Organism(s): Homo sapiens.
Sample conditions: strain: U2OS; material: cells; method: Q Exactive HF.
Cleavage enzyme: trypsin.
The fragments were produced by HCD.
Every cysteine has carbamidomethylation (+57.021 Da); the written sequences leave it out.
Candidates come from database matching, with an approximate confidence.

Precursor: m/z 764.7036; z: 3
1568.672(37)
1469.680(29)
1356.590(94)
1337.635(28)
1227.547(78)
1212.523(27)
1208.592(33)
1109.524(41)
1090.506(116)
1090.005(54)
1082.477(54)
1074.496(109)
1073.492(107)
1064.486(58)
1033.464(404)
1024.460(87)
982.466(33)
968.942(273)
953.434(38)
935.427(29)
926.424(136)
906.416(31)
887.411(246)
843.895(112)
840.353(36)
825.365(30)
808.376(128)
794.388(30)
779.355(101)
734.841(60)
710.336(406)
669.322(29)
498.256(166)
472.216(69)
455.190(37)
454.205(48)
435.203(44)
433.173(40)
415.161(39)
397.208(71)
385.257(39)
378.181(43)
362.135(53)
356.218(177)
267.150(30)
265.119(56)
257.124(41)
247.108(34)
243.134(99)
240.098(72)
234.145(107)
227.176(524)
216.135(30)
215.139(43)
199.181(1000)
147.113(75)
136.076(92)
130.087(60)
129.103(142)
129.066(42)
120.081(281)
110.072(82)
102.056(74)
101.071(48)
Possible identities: {"LLEYSAFMEVQRDPDTYSK": "almost certain, 99%"}
Chemical formula: C102H154N24O34S
Calculated monoisotopic mass: 2291.0780 Da
Error: +4.8 ppm
Intensity explained: 77%
Bonds covered: 16 of 18
Source protein: Transcriptional enhancer factor TEF-5 (TEAD3, Q99594)
Taxon: Homo sapiens
Observed mass: 2291.089 Da
Peak labels:
147.113 → y1
234.145 → y2
397.208 → y3
498.256 → y4
710.336 → y6
825.365 → y7
1109.524 → y9
1208.592 → y10
1337.635 → y11
669.322 → y11²⁺
734.841 → y12²⁺
808.376 → y13²⁺
843.895 → y14²⁺
887.411 → y15²⁺
968.942 → y16²⁺
1033.464 → y17²⁺
1090.005 → y18²⁺
227.176 → b2
356.218 → b3
1073.492 → b18²⁺
129.103 → y1-H2O
130.087 → y1-NH3
216.135 → y2-H2O
1024.460 → y17-H2O²⁺
1064.486 → b18-H2O²⁺
199.181 → a2
215.139 → int. LE-CO
243.134 → int. LE
247.108 → int. TY-H2O
265.119 → int. TY
101.071 → imm(Q)
102.056 → imm(E)
120.081 → imm(F)
136.076 → imm(Y)
1090.506 → y18²⁺+i